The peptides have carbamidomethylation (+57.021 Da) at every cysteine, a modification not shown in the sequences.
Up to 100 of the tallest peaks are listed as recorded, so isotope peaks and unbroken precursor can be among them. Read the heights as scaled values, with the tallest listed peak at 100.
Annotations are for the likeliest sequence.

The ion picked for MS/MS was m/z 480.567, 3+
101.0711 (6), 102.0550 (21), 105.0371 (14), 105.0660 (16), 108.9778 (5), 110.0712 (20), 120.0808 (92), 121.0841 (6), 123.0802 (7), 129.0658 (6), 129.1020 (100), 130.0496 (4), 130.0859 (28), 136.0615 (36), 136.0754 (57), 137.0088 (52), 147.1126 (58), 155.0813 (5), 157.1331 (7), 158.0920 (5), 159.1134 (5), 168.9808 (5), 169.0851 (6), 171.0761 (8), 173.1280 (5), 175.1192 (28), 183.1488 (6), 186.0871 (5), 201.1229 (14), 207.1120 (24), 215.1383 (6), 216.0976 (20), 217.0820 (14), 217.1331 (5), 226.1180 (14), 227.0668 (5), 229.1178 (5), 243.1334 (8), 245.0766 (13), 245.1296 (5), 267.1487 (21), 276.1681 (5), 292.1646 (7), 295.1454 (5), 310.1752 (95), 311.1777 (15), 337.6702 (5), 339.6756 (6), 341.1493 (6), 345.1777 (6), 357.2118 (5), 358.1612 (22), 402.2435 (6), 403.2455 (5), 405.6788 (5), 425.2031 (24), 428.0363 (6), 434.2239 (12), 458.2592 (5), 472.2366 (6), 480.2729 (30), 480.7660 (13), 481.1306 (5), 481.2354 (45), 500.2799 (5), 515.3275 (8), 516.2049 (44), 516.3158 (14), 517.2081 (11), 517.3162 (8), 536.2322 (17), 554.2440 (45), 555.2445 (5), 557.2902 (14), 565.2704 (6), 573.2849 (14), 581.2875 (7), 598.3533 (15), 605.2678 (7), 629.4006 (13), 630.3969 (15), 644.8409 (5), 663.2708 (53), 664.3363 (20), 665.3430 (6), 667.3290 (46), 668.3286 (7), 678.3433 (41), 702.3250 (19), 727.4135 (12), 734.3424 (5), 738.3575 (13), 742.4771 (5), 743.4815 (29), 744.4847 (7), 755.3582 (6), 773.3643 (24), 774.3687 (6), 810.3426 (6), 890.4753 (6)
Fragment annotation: 147.1126 y1, 310.1752 y2, 425.2031 y3, 554.2440 y4, 667.3290 y5, 738.3575 y6, 217.0820 b2, 345.1777 b3, 458.2592 b4, 573.2849 b5, 702.3250 b6, 773.3643 b7, 129.1020 y1-H2O, 130.0859 y1-NH3, 292.1646 y2-H2O, 536.2322 y4-H2O, 755.3582 b7-H2O, 357.2118 int. DKL, 358.1612 int. LDE, 472.2366 int. DKLD, 102.0550 immonium E, 136.0754 immonium Y, 311.1777 y2 isotope, 555.2445 y4 isotope, 668.3286 y5 isotope, 774.3687 b7 isotope
Likeliest peptide: TDKLDEALEDYK [firm, 99%]
Mods: none | Elemental formula: C62H98N14O25 | Calculated mass: 1438.6828 Da | Share of listed intensity explained: 40% | Cleavages seen: 10 of 11 | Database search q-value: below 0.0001 | Stretches of unproven order: T1-D2

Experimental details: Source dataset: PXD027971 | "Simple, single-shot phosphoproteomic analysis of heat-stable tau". Species in the dataset: Macaca mulatta and Rattus norvegicus. The study develops an antibody-free, single-shot LC-MS/MS method to profile phosphorylation across the whole heat-stable tau protein, first in young versus aged rat frontal cortex and then in rhesus macaque prefrontal cortex. Macaques of different ages, young (<18 years) and aged (>18 years), including an aged animal with known low tau phosphorylation, were analysed. Each sample was run as total lysate and after TiO2 phosphopeptide enrichment, using either DTT or TCEP reduction. Sample conditions: material: dorsolateral prefrontal cortex; time: 28.6 years of age; age group: aged; extract: heat-stable fraction, total lysate (unenriched). The proteins were cleaved with trypsin. MS instrument: Q Exactive.